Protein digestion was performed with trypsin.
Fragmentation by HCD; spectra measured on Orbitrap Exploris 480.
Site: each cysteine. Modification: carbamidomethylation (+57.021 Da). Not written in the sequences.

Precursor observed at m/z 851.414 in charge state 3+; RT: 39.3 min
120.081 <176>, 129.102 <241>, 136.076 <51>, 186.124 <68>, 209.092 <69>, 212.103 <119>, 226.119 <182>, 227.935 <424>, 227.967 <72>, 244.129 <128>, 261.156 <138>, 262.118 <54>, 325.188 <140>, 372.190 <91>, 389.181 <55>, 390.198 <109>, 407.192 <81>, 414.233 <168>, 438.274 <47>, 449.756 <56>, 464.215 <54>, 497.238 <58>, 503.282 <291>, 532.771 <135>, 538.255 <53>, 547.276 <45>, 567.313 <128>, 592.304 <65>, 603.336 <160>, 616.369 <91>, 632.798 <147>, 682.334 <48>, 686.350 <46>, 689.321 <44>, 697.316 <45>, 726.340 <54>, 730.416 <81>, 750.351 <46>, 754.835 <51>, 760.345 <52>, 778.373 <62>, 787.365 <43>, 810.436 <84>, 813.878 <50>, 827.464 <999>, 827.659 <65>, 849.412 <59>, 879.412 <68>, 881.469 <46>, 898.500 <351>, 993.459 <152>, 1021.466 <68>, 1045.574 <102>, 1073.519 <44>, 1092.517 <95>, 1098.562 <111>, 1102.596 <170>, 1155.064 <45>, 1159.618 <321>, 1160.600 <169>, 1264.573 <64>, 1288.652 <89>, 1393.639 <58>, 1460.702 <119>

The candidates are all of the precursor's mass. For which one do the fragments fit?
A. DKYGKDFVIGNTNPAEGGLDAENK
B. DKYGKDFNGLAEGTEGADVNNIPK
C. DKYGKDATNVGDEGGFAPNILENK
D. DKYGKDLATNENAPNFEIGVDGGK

Best fit: C
In terms of matched b and y ions, the counts are 8 for A, 6 for B, 29 for C and 7 for D.

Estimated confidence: 99%
Fragment ions: [(120.081, "immonium F"), (129.102, "y1-H2O"), (136.076, "immonium Y"), (186.124, "GK internal"), (212.103, "PN internal"), (226.119, "b2-H2O"), (244.129, "b2"), (261.156, "y2"), (262.118, "GGF internal"), (325.188, "PNI internal"), (372.190, "y3-H2O"), (389.181, "b3-H2O"), (390.198, "y3"), (407.192, "b3"), (414.233, "y7^2"), (438.274, "PNIL internal"), (449.756, "y8^2"), (464.215, "b4"), (497.238, "b9^2"), (503.282, "y4"), (538.255, "b10-NH3^2"), (567.313, "PNILE internal"), (592.304, "b5"), (616.369, "y5"), (632.798, "b12^2"), (689.321, "b6-H2O"), (697.316, "b13^2"), (730.416, "y6"), (778.373, "b7"), (810.436, "y7-NH3"), (827.464, "y7"), (879.412, "b8"), (881.469, "y8-NH3"), (898.500, "y8"), (993.459, "b9"), (1045.574, "y9"), (1073.519, "y21^2"), (1092.517, "b10"), (1102.596, "y10"), (1155.064, "y22^2"), (1159.618, "y11"), (1264.573, "b12"), (1288.652, "y12"), (1393.639, "b13"), (1460.702, "y14")]